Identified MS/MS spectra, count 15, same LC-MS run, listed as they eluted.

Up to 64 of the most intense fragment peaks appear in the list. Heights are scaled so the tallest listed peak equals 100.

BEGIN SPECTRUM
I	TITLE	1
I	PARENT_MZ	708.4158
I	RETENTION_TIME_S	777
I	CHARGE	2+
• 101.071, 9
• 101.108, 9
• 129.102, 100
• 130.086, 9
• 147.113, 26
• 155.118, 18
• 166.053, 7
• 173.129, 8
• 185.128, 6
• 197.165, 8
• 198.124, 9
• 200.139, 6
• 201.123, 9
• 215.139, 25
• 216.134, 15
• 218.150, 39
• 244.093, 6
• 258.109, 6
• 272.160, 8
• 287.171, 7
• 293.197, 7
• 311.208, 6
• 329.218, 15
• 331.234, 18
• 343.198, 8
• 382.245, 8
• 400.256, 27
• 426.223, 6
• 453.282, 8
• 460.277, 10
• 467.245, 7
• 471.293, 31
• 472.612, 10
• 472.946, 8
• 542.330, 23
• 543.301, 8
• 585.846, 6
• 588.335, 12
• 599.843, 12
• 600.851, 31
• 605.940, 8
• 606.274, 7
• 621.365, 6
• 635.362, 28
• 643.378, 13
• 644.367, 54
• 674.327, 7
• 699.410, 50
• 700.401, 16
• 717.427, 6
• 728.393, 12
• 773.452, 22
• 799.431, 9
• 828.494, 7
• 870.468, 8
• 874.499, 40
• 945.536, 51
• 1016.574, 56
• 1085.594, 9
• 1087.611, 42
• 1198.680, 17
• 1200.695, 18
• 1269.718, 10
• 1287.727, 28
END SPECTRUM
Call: KSLAAATGKQELAK
Certainty: secure
Also possible: none close
Fragment assignments:
147.113	y1 +K
218.150	y2 +A
331.234	y3 +L
460.277	y4 +E
588.335	y5 +Q
773.452	y7 +GK
874.499	y8 +T
945.536	y9 +A
1016.574	y10 +A
1087.611	y11 +A
1200.695	y12 +L
600.851	y12^2+
1287.727	y13 +S
644.367	y13^2+
216.134	b2 +KS
329.218	b3 +L
400.256	b4 +A
471.293	b5 +A
542.330	b6 +A
643.378	b7 +T
700.401	b8 +G
828.494	b9 +K
1085.594	b11 +QE
543.301	b11^2+
1198.680	b12 +L
599.843	b12^2+
1269.718	b13 +A
635.362	b13^2+
129.102	y1-H2O
130.086	y1-NH3
200.139	y2-H2O
201.123	y2-NH3
198.124	b2-H2O
311.208	b3-H2O
382.245	b4-H2O
453.282	b5-H2O
101.108	a1
699.410	parent-H2O^2+
185.128	LA internal
258.109	QE internal
272.160	SLA internal
287.171	TGK internal
343.198	SLAA internal
101.071	imm. Q

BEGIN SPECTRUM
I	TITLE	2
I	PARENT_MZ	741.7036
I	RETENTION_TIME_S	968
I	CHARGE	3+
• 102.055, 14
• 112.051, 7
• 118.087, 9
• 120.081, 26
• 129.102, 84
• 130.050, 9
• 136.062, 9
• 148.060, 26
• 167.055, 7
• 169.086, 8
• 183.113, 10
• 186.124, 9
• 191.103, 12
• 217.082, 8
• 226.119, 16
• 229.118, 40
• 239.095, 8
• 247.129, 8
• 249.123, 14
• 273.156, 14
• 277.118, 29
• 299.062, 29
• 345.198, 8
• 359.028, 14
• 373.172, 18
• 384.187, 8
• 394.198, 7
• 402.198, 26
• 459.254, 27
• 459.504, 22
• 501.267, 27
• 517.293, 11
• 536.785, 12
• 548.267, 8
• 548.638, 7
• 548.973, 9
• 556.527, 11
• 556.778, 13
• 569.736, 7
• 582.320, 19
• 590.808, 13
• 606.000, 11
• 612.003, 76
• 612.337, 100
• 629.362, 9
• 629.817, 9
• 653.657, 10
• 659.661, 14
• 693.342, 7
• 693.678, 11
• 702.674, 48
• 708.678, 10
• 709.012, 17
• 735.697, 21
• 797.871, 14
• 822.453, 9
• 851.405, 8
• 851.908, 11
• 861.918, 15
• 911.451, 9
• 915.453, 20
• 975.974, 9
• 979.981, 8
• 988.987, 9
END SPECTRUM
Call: SGKEVKGEEKGENQNSKFEV
Certainty: secure
Also possible: none close
Fragment assignments:
118.087	y1 +V
247.129	y2 +E
394.198	y3 +F
797.871	y14^2+
861.918	y15^2+ +K
911.451	y16^2+ +V
975.974	y17^2+ +E
693.678	y18^3+ +K
273.156	b3 +SGK
402.198	b4 +E
501.267	b5 +V
629.362	b6 +K
536.785	b10^2+
629.817	b12^2+ +GE
851.405	b16^2+
915.453	b17^2+ +K
988.987	b18^2+ +F
229.118	y2-H2O
384.187	b4-H2O
612.337	b6-NH3
556.778	b11-NH3^2+
979.981	b18-H2O^2+
735.697	parent-H2O^3+
102.055	imm. E
120.081	imm. F
851.908	b16^2+ isotope

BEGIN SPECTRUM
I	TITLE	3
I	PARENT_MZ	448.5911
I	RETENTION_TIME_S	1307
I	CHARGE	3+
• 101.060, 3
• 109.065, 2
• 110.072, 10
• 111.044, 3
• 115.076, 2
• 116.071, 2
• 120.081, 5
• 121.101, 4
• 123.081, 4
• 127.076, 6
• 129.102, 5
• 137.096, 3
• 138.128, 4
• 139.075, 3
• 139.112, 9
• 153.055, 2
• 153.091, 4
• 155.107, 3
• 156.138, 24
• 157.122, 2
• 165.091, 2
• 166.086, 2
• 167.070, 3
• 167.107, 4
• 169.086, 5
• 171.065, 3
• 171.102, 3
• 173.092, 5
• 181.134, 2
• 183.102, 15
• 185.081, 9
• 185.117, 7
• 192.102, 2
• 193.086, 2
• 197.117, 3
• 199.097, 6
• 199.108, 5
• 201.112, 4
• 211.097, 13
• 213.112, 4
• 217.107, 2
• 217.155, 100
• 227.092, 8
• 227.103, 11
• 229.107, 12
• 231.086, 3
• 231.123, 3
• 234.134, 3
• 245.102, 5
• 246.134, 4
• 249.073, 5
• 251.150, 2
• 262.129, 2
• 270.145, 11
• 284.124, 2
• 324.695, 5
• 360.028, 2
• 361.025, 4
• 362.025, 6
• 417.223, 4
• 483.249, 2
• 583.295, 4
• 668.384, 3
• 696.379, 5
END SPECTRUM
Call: RPNSGAIHLKPPG
Certainty: probable
Also possible: none close
Fragment assignments:
173.092	y2 +PG
270.145	y3 +P
324.695	y6^2+ +HLK
583.295	b6
696.379	b7 +I
417.223	b8^2+ +H
668.384	a7
110.072	imm. H

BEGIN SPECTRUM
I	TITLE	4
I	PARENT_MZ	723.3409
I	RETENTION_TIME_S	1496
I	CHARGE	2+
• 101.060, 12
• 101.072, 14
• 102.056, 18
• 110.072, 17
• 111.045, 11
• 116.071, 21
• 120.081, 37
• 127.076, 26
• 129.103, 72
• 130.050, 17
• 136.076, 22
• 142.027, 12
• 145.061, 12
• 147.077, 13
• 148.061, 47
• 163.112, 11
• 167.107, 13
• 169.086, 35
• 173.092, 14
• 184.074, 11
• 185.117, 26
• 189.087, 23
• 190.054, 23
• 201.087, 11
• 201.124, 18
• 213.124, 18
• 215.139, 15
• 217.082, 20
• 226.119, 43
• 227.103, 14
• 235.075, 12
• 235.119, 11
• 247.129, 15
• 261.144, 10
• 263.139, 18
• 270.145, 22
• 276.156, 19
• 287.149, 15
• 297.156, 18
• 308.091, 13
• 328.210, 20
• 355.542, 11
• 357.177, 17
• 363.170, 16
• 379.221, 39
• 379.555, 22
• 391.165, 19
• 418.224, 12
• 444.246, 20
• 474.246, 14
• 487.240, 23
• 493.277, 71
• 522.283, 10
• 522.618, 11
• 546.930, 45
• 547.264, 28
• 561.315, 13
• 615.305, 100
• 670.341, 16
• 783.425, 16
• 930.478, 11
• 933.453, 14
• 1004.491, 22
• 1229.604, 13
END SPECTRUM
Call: SEPQAAADATEVKE
Certainty: probable
Also possible: none close
Fragment assignments:
148.061	y1 +E
276.156	y2 +K
933.453	y9
1004.491	y10 +A
1229.604	y12 +PQ
615.305	y12^2+
217.082	b2 +SE
130.050	y1-H2O
487.240	y4-NH3
189.087	a2
297.156	PQA internal
101.072	imm. Q
102.056	imm. E

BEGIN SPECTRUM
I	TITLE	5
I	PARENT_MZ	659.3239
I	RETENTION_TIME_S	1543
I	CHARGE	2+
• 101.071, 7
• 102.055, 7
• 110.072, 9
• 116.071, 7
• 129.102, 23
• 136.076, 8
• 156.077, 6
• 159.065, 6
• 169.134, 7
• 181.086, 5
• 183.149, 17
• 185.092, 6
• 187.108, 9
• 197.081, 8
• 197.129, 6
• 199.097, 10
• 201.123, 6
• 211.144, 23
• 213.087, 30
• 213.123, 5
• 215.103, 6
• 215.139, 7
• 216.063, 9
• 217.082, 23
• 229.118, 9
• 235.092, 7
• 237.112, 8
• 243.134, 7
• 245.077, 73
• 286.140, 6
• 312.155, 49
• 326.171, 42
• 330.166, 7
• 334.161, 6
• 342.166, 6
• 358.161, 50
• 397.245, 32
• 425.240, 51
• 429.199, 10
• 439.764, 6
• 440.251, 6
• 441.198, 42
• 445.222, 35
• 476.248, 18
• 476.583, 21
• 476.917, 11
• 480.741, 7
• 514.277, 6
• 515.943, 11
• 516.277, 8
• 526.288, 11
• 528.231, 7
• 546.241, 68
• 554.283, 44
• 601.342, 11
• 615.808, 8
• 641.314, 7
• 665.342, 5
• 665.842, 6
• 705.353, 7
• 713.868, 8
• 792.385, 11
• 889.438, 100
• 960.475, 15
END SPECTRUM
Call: DELAPSGTGVSRE
Certainty: probable
Also possible: none close
Fragment assignments:
705.353	y7
792.385	y8 +S
889.438	y9 +P
445.222	y9^2+
960.475	y10 +A
480.741	y10^2+
245.077	b2 +DE
358.161	b3 +L
429.199	b4 +A
217.082	a2
330.166	a3
102.055	imm. E

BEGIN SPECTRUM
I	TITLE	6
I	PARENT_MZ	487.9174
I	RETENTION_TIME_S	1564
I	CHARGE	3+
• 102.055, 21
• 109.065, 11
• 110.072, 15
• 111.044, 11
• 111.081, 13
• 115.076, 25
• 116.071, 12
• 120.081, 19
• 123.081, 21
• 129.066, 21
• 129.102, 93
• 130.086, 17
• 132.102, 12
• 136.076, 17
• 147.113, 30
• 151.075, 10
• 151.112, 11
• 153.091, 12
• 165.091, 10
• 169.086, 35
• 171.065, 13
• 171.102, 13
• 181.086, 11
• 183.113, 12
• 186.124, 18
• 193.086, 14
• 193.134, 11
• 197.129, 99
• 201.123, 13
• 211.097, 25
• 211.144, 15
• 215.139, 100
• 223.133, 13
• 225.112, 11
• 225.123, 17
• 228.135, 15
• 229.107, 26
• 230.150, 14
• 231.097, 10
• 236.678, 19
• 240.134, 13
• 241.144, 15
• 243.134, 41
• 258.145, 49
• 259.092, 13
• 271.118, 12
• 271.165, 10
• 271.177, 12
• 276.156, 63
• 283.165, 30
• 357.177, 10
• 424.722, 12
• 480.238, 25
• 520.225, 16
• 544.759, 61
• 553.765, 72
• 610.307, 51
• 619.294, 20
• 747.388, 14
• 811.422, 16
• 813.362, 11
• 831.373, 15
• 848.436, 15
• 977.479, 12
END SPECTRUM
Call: EIIEETKVEDEK
Certainty: secure
Also possible: none close
Fragment assignments:
147.113	y1 +K
276.156	y2 +E
520.225	y4 +ED
619.294	y5 +V
747.388	y6 +K
848.436	y7 +T
424.722	y7^2+
977.479	y8 +E
553.765	y9^2+ +E
610.307	y10^2+ +I
243.134	b2 +EI
129.102	y1-H2O
130.086	y1-NH3
258.145	y2-H2O
480.238	y8-H2O^2+
544.759	y9-H2O^2+
225.123	b2-H2O
102.055	a1
215.139	a2
230.150	TK internal
231.097	ET internal
259.092	EE internal

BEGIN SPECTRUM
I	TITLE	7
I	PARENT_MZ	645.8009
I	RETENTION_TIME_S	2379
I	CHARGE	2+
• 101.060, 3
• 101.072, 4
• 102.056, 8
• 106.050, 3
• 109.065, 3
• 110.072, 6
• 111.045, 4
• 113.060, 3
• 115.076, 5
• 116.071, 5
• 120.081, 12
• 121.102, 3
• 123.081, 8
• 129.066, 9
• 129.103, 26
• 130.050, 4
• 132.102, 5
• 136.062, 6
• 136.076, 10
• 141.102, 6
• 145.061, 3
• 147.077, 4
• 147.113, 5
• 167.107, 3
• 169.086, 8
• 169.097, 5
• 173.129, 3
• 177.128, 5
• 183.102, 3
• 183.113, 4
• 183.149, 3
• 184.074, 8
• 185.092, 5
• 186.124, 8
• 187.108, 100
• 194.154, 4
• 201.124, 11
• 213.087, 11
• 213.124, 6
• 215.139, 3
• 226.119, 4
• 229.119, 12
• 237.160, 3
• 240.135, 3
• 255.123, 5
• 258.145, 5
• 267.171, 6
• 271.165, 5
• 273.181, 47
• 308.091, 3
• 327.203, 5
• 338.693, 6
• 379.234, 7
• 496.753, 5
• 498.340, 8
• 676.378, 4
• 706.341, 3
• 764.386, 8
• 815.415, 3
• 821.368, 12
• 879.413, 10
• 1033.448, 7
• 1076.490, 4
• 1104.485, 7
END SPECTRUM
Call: PPLAPDDDPDAPA
Certainty: probable
Also possible: none close
Fragment assignments:
187.108	y2 +PA
258.145	y3 +A
379.234	b4
706.341	b7 +PDD
821.368	b8 +D
1033.448	b10 +PD
1104.485	b11 +A
169.097	y2-H2O
240.135	y3-H2O
1076.490	a11

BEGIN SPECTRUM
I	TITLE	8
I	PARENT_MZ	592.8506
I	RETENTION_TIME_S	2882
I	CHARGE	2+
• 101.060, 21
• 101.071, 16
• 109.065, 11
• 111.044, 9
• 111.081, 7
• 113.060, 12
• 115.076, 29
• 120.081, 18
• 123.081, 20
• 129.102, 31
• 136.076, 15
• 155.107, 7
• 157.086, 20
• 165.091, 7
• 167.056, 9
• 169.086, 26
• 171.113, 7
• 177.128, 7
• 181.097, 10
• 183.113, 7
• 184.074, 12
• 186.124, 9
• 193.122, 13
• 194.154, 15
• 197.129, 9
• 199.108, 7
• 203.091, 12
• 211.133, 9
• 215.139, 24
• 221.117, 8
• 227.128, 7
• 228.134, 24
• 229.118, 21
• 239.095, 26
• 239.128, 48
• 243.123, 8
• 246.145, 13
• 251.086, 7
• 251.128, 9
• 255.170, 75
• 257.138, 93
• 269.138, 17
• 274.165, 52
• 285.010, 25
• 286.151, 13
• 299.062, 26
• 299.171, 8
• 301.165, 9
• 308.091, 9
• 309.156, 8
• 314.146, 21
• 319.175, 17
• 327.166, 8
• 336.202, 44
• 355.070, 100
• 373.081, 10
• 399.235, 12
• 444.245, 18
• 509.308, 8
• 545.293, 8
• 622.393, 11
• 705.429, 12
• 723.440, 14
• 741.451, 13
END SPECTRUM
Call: ELGKVLTPTQV
Certainty: probable
Also possible: none close
Fragment assignments:
246.145	y2 +QV
444.245	y4 +PT
545.293	y5 +T
741.451	b7
228.134	y2-H2O
229.118	y2-NH3
509.308	b5-H2O
622.393	b6-H2O
723.440	b7-H2O
215.139	a2
101.071	imm. Q

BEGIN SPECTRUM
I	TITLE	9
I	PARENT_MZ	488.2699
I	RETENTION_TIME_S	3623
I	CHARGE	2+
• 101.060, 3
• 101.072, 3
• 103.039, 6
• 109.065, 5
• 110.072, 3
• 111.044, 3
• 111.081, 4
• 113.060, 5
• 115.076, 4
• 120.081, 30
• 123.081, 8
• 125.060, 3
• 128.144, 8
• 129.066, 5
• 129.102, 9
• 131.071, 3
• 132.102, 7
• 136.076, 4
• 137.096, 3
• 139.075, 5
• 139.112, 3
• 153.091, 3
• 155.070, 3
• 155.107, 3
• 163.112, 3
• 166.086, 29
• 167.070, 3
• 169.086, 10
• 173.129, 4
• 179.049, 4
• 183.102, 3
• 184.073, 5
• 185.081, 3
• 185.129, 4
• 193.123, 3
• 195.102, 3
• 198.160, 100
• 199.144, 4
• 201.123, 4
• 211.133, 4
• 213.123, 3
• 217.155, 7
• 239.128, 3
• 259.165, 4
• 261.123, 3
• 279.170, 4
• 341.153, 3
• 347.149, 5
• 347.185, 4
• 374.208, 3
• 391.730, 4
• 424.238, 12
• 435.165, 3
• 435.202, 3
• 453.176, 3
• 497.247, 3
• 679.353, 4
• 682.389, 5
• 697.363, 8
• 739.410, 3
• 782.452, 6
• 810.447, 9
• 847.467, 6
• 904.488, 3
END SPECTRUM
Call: AGPDRISLF
Certainty: secure
Also possible: none close
Fragment assignments:
166.086	y1 +F
279.170	y2 +L
847.467	y7
424.238	y7^2+
904.488	y8 +G
129.066	b2 +AG
497.247	b5 +PDR
697.363	b7 +IS
810.447	b8 +L
679.353	b7-H2O
101.072	a2
782.452	a8
682.389	PDRISL internal
120.081	imm. F

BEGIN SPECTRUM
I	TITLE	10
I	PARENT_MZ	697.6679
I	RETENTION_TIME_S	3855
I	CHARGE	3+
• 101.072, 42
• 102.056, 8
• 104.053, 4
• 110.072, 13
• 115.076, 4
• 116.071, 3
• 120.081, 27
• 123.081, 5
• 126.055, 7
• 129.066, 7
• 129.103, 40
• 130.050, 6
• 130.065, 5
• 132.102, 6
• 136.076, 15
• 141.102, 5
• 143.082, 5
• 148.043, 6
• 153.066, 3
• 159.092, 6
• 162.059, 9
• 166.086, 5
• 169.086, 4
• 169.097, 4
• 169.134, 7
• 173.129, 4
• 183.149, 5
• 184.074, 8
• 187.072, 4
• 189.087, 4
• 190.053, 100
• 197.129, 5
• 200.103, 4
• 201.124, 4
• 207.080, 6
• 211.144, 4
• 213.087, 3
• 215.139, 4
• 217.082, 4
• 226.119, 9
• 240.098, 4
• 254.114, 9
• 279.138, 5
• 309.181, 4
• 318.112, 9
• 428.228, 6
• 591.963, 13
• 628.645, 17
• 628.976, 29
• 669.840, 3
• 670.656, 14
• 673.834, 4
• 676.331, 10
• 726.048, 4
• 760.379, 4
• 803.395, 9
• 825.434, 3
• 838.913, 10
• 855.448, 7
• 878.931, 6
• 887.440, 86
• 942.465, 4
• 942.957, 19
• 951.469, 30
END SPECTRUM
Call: (+42.01)-M(+15.99)QPASAKWYDRRDYVF
Certainty: probable
Also possible: none close
Fragment assignments:
166.086	y1 +F
855.448	y6
428.228	y6^2+
803.395	y12^2+
838.913	y13^2+ +A
887.440	y14^2+ +P
591.963	y14^3+
951.469	y15^2+ +Q
190.053	b1 +(+42.01)-M(+15.99)
318.112	b2 +Q
878.931	y14-NH3^2+
942.465	y15-H2O^2+
942.957	y15-NH3^2+
254.114	b2-CH4SO
162.059	a1
676.331	parent-CH4SO^3+
141.102	PA-CO internal
169.097	PA internal
226.119	QP internal
101.072	imm. Q
104.053	imm. M
120.081	imm. F
136.076	imm. Y
159.092	imm. W

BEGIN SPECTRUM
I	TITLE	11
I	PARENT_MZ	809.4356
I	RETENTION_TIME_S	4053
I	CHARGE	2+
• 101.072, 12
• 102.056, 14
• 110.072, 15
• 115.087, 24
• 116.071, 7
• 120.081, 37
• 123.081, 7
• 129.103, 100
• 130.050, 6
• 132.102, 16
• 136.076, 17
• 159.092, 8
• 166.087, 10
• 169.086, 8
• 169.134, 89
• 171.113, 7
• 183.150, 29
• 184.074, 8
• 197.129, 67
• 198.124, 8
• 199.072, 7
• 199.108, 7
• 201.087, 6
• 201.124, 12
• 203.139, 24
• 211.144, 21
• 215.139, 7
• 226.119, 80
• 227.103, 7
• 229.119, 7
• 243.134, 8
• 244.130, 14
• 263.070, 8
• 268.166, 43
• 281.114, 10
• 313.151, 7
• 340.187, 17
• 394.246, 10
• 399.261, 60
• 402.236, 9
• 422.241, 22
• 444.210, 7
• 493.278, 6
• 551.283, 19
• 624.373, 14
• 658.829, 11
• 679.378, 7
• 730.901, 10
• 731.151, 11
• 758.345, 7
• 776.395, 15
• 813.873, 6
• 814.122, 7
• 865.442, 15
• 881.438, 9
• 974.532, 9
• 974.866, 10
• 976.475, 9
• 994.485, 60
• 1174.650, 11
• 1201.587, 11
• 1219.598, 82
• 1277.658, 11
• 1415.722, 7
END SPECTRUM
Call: (+42.01)-ASDKPGPGLEPQPVAL
Certainty: secure
Also possible: none close
Fragment assignments:
132.102	y1 +L
203.139	y2 +A
399.261	y4 +PV
624.373	y6 +PQ
1174.650	y12
201.087	b2 +(+42.01)-AS
444.210	b4 +DK
865.442	b9
994.485	b10 +E
1219.598	b12 +PQ
658.829	b13^2+ +P
1415.722	b14 +V
976.475	b10-H2O
1201.587	b12-H2O
268.166	PGL internal
340.187	LEP internal
422.241	PQPV internal
493.278	PQPVA internal
551.283	PGPGLE internal
101.072	imm. Q
102.056	imm. E

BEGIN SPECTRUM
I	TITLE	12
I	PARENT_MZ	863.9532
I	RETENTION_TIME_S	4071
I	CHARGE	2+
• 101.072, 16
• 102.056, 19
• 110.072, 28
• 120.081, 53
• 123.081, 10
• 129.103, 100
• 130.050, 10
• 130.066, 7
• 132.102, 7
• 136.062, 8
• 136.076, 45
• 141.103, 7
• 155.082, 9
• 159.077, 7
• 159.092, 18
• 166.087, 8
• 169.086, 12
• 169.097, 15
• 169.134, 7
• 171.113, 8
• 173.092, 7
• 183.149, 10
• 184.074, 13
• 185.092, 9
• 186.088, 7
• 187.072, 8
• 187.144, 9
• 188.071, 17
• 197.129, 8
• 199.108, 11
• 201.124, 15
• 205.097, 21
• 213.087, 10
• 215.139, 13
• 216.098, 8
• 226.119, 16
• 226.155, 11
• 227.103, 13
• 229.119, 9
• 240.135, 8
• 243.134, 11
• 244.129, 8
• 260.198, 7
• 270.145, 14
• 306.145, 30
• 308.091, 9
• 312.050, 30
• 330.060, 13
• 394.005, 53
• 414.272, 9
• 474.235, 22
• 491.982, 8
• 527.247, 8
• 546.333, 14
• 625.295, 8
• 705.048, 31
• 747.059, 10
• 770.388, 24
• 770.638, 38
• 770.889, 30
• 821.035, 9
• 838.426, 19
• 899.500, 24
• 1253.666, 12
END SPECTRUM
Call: LTGGANWQPKVTPATW
Certainty: probable
Also possible: none close
Fragment assignments:
205.097	y1 +W
306.145	y2 +T
474.235	y4 +PA
899.500	y8
215.139	b2 +LT
1253.666	b12
197.129	b2-H2O
187.144	a2
101.072	imm. Q
159.092	imm. W

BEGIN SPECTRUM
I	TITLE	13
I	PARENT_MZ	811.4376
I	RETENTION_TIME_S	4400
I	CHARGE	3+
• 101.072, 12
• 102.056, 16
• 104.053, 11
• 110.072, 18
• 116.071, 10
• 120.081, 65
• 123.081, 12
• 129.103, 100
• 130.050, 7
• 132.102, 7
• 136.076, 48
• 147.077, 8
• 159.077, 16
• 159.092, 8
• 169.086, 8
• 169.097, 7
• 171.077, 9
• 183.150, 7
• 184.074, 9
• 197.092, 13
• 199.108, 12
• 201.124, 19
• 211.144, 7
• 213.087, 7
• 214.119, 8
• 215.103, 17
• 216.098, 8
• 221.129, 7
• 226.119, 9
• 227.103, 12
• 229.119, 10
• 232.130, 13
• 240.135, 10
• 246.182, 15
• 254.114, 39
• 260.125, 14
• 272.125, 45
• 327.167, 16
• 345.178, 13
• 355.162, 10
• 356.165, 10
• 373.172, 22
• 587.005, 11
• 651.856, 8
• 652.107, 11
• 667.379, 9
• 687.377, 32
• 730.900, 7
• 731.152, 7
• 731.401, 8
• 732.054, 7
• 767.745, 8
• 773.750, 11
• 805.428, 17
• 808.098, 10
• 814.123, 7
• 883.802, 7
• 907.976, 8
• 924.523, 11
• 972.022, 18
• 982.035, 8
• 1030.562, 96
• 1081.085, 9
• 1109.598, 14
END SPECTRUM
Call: (+42.01)-ATGTPDSQARFGQSVKGLLTEKV
Certainty: probable
Also possible: none close
Fragment assignments:
246.182	y2 +KV
924.523	y17^2+
982.035	y18^2+ +D
1030.562	y19^2+ +P
1081.085	y20^2+ +T
1109.598	y21^2+ +G
773.750	y22^3+ +T
215.103	b2 +(+42.01)-AT
272.125	b3 +G
373.172	b4 +T
197.092	b2-H2O
254.114	b3-H2O
355.162	b4-H2O
345.178	a4
805.428	parent-H2O^3+
260.125	TGT internal
101.072	imm. Q
102.056	imm. E
120.081	imm. F

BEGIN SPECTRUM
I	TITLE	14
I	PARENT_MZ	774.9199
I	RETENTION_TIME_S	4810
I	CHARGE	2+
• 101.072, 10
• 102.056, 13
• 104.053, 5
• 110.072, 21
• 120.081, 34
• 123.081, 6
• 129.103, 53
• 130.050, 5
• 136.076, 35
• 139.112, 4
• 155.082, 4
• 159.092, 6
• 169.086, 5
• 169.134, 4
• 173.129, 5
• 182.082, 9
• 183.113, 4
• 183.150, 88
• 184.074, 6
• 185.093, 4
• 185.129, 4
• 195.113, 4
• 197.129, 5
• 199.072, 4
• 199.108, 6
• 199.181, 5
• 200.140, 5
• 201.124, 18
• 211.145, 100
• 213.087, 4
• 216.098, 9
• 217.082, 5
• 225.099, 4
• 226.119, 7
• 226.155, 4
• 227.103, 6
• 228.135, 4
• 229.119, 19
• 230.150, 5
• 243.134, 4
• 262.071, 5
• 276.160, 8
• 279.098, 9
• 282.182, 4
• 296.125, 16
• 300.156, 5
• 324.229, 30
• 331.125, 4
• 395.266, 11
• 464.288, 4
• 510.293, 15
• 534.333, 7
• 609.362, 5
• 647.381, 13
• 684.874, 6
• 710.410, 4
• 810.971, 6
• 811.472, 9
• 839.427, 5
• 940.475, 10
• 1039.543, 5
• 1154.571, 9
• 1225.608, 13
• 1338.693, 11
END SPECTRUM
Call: PLLADVTKSLSQNY
Certainty: secure
Also possible: none close
Fragment assignments:
182.082	y1 +Y
296.125	y2 +N
839.427	y7
940.475	y8 +T
1039.543	y9 +V
1154.571	y10 +D
1225.608	y11 +A
1338.693	y12 +L
211.145	b2 +PL
324.229	b3 +L
395.266	b4 +A
510.293	b5 +D
609.362	b6 +V
710.410	b7 +T
279.098	y2-NH3
183.150	a2
173.129	VT-CO internal
183.113	VT-H2O internal
185.129	LA internal
201.124	VT internal
216.098	SQ internal
230.150	TK internal
300.156	LAD internal
101.072	imm. Q
136.076	imm. Y

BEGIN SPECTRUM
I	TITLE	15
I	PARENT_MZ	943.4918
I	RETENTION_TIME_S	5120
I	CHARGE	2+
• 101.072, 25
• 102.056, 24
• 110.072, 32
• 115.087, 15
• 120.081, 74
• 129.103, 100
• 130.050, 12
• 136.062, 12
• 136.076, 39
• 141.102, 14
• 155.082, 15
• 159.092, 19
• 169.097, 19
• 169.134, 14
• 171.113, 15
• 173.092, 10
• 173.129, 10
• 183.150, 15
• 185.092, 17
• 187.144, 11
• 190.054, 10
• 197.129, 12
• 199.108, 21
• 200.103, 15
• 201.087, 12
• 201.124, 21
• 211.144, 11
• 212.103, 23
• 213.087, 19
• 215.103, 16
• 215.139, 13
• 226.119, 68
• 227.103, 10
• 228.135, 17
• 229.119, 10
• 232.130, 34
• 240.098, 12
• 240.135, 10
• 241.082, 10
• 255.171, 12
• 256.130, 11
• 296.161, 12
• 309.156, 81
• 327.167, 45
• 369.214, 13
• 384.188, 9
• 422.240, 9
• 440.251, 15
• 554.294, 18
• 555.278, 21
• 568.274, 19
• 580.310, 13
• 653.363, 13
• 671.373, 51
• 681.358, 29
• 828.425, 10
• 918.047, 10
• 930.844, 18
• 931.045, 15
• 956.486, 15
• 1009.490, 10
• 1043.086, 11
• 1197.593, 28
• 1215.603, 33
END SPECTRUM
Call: TPNPSAIFQTSAPQTLNV
Certainty: probable
Also possible: none close
Fragment assignments:
232.130	y2 +NV
671.373	y6
199.108	b2 +TP
568.274	b6
681.358	b7 +I
828.425	b8 +F
956.486	b9 +Q
1215.603	b12 +TSA
215.103	y2-NH3
653.363	y6-H2O
1197.593	b12-H2O
171.113	a2
256.130	PSA internal
309.156	PNP internal
327.167	PQT internal
369.214	PSAI internal
384.188	SAPQ internal
440.251	PQTL internal
554.294	PQTLN internal
580.310	PNPSAI internal
101.072	imm. Q
120.081	imm. F

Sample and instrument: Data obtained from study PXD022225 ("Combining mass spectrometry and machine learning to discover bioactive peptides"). organism=Mus musculus. Experimental condition: material: brain; strain: C57BL/KS; genotype: Lepr db/+; health: lean control; time: age 15 weeks. Keep in mind that nobody digested this sample with a protease before measuring it. Peptides were fragmented with HCD.